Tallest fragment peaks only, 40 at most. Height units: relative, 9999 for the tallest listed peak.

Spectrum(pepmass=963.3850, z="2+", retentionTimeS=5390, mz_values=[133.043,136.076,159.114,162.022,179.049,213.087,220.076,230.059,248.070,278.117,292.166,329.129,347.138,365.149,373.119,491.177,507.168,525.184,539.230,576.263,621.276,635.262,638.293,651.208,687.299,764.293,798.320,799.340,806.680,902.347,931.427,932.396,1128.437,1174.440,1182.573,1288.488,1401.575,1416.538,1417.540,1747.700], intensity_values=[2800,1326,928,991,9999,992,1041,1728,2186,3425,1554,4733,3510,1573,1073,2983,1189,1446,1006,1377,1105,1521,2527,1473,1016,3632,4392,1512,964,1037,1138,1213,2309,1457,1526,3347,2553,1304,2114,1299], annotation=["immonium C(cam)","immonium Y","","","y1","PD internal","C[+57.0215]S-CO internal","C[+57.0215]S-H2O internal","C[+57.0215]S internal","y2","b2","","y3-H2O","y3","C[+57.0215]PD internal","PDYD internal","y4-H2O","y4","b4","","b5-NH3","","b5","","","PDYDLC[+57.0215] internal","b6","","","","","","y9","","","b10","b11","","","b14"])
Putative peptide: YKC[+57.0215]SVC[+57.0215]PDYDLC[+57.0215]SVC[+57.0215], almost certain, 99%
Modified residues: carbamidomethylation on C3, carbamidomethylation on C6, carbamidomethylation on C12 and carbamidomethylation on C15
Elemental formula: C79H120N20O28S4
Monoisotopic mass: 1924.7464 Da
Mass error: +4.7 ppm
Measured neutral mass: 1924.755 Da

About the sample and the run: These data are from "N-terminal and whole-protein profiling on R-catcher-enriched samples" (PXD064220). The sample was obtained from Homo sapiens. Recorded for this sample: material: cell line lysate, R-catcher-enriched proteins; treatment: R-catcher pull-down (N-terminal arginylation binder); extract: whole-protein tryptic digest, high-pH RPLC fractionated; fraction: high-pH fraction 11. The protein sample was treated with trypsin for digestion. Fragmentation by HCD; spectra measured on Q Exactive.